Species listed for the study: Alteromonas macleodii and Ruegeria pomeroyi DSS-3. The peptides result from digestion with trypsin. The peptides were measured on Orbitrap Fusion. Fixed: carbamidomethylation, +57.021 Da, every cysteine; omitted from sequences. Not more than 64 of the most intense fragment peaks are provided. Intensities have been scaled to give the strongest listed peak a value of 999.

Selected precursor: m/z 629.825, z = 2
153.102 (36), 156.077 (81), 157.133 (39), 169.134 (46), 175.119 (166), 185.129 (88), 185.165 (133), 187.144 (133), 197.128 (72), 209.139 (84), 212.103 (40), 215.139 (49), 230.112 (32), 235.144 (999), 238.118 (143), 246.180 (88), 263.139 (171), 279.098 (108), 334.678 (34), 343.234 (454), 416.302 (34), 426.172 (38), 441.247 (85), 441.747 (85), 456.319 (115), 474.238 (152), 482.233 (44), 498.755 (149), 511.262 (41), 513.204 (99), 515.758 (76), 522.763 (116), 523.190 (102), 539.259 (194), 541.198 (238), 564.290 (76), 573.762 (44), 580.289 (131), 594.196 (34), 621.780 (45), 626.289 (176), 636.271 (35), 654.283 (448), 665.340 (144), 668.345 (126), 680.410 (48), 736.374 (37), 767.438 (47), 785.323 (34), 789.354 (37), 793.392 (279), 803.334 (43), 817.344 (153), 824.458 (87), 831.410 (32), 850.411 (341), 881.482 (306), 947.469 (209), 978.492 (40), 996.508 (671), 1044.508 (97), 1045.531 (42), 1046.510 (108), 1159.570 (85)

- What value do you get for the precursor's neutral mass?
  1257.635 Da, from (m/z − 1.00728) × 2.

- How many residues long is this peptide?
  12 residues long.

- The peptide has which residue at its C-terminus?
  Lysine, K.

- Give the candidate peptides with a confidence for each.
  - VYDGGSSHLPVK	99%

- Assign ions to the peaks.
  169.134 internal-PV-CO, 197.128 internal-PV, 235.144 a2, 246.180 y2, 263.139 b2, 279.098 internal-YD, 343.234 y3, 441.247 y9^2, 441.747 y9^2 13C, 456.319 y4, 498.755 y10^2, 580.289 y11^2, 680.410 y6, 767.438 y7, 785.323 b8-H2O, 803.334 b8, 824.458 y8, 881.482 y9, 978.492 y10-H2O, 996.508 y10, 1159.570 y11

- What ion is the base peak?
  For m/z 235.144, the assignment is a2: the first 2 residues (VY), charge 1+, minus CO.